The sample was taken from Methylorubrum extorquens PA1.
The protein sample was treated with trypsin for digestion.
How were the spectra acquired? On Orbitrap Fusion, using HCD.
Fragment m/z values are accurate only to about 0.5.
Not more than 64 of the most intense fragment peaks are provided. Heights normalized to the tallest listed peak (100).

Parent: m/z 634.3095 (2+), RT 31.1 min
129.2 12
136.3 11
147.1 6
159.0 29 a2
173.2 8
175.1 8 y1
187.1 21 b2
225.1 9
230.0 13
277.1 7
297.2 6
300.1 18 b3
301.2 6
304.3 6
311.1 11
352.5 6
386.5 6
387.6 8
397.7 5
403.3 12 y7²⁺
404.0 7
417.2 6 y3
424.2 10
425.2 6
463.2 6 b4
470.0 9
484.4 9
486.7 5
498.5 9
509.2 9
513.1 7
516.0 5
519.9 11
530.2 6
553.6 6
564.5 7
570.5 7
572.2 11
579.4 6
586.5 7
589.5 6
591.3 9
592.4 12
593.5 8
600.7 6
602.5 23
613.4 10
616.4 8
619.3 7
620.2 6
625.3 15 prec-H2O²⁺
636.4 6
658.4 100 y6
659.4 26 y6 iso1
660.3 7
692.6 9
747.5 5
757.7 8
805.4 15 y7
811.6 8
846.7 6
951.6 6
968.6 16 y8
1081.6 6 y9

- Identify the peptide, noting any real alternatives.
  * SVLYM[Oxidation]PGSNQR (confidence 99%)

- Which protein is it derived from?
  CoA ester lyase (BK022_19255, A0A1S1P2F1), residues 9 to 19.

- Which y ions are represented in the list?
  y1, y3, y6, y7, y8 and y9.

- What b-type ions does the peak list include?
  b2, b3 and b4.

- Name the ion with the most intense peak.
  That peak, m/z 658.4, is y6: the last 6 residues (PGSNQR), charge 1+.